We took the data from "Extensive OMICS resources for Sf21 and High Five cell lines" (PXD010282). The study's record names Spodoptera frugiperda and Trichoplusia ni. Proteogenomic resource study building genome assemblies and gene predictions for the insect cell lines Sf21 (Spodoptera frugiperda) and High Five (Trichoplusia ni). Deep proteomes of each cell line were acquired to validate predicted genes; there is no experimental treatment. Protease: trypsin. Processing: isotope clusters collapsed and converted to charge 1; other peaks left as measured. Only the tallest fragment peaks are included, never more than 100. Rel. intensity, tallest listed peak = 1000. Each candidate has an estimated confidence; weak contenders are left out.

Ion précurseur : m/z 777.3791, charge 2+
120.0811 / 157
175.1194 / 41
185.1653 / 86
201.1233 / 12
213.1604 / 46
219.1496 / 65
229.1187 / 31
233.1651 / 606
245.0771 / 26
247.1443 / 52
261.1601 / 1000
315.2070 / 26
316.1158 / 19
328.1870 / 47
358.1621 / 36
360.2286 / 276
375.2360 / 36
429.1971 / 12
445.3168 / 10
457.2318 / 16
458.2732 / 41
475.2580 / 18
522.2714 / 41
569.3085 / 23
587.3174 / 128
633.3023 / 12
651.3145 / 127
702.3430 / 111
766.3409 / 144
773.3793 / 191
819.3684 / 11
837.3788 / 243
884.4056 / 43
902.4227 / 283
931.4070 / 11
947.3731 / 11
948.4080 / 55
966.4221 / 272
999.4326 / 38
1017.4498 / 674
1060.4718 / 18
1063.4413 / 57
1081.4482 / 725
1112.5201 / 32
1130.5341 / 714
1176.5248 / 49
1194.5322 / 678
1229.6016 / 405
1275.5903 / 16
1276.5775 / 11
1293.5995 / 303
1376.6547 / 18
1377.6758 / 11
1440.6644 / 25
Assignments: [(175.12, "y1"), (375.24, "y3"), (522.27, "y4"), (651.31, "y5"), (766.34, "y6"), (837.38, "y7"), (966.42, "y8"), (1081.45, "y9"), (1194.53, "y10"), (1293.60, "y11"), (1440.66, "y12"), (261.16, "b2"), (360.23, "b3"), (458.27, "y4-CH4SO"), (587.32, "y5-CH4SO"), (633.30, "y5-H2O"), (702.34, "y6-CH4SO"), (773.38, "y7-CH4SO"), (819.37, "y7-H2O"), (902.42, "y8-CH4SO"), (948.41, "y8-H2O"), (1017.45, "y9-CH4SO"), (1063.44, "y9-H2O"), (1130.53, "y10-CH4SO"), (1176.52, "y10-H2O"), (1229.60, "y11-CH4SO"), (1275.59, "y11-H2O"), (1276.58, "y11-NH3"), (233.17, "a2"), (185.17, "internal VL-CO"), (201.12, "internal LS"), (213.16, "internal VL"), (219.15, "internal FV-CO"), (229.12, "internal LD"), (245.08, "internal DE"), (247.14, "internal FV"), (316.12, "internal DEA"), (328.19, "internal VLD"), (358.16, "internal LDE"), (429.20, "internal LDEA"), (457.23, "internal VLDE"), (475.26, "internal FVLD"), (120.08, "immonium F")]
Rank 1: LFVLDEADEM[Oxidation]LSR
Reliability: confident, 99%
Also possible: none in contention
Modified residues: oxidation on M10
Elemental formula: C67H108N16O24S
Theoretical neutral mass: 1552.7443 Da
Explained intensity: 97%
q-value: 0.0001
Neutral mass: 1552.744 Da
Order not fixed by the main ion series: L11-S12